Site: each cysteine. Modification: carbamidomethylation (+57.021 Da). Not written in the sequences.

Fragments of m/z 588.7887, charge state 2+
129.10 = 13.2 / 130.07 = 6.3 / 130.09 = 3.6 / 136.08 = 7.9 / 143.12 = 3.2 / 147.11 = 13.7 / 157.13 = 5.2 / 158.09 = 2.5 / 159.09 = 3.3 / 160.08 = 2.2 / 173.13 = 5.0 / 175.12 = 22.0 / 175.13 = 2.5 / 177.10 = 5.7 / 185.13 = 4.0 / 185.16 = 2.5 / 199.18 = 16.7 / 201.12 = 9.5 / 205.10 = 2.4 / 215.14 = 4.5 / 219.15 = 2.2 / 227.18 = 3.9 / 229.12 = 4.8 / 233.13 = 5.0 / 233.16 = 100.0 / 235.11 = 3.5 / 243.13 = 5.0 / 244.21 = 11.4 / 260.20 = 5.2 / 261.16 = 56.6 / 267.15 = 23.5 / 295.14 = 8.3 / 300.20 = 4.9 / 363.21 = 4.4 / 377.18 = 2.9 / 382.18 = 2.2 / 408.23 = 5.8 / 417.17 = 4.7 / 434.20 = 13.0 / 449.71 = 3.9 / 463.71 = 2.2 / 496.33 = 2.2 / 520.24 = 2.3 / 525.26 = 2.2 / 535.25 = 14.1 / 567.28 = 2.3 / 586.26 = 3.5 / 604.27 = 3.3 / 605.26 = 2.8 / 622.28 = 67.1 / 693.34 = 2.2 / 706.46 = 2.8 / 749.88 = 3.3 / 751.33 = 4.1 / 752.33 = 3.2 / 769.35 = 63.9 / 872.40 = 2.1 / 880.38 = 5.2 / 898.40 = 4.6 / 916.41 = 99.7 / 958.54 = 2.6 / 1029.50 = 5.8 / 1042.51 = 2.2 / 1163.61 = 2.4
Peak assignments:
a2 233.16
y8 916.41
y6 622.28
y7 769.35
b2 261.16
internal FF-28 267.15
y1 175.12
y5 535.25
y4 434.20
internal FF 295.14
b3 408.23
y9 1029.50
y4-17 417.17
y8-18 898.40
y7-18 751.33
y8-18(2+) 449.71
internal FS 235.11
y6-18 604.27
y7-17 752.33
y3 377.18
y6-17 605.26
y1-17 158.09
internal FFS 382.18
What it could be:
* FLFFSTGSDR (99%)
PTMs: none; Mass error: +1.5 ppm; Explained intensity: 73%; Bond coverage: 8 of 9; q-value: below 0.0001; Protein match: HECT-type E3 ubiquitin transferase (EHI_011530, C4M9I9); Protein's organism: Entamoeba histolytica; Precursor neutral mass: 1175.563 Da

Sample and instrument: Species sampled: Entamoeba histolytica HM-1:IMSS. Enzyme: trypsin. Instrument = Orbitrap Fusion Lumos.